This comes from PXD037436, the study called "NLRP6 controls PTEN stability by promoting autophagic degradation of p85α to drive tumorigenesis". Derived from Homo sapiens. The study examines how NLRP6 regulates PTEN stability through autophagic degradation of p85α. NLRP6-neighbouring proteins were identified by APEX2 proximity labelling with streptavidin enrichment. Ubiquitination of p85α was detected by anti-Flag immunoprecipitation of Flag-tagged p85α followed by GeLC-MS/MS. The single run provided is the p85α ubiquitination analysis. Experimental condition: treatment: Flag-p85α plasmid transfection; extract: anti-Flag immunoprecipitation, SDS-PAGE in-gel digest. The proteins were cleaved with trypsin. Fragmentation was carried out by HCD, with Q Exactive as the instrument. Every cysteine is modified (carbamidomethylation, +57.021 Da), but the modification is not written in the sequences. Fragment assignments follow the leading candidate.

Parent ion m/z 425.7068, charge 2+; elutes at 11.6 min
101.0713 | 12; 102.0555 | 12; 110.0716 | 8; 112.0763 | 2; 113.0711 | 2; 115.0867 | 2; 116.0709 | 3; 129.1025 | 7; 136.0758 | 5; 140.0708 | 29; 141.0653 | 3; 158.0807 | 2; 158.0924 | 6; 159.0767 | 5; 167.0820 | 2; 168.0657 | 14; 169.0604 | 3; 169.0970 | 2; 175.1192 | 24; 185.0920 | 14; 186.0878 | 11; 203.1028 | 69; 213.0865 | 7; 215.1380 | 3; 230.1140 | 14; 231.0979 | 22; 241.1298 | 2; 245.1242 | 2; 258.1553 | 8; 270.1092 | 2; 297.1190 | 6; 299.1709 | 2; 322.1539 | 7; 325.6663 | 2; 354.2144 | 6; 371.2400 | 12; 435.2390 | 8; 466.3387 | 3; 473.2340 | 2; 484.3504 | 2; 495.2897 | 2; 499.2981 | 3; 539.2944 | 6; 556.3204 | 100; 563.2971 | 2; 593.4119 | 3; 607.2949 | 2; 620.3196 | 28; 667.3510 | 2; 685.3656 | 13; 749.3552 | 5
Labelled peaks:
y1 175.1192
y2 322.1539
y3 435.2390
y4 563.2971
y5 620.3196
y6 749.3552
b2 231.0979
y1-17 158.0924
y2-64 258.1553
y3-64 371.2400
y4-64 499.2981
y5-64 556.3204
y6-64 685.3656
b2-18 213.0865
b3-18 270.1092
a2 203.1028
GQL internal 299.1709
imm. Q 101.0713
imm. E 102.0555
Likeliest peptide: TEGQLM[Oxidation]R
Confidence: 99%
Molecular formula: C33H59N11O13S
Theoretical neutral mass: 849.4015 Da
Precursor error: -2.8 ppm
Matched intensity: 67%
Cleavages seen: 6 of 6
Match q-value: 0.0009
From protein: Angiomotin (AMOT, Q4VCS5)
Taxon: Homo sapiens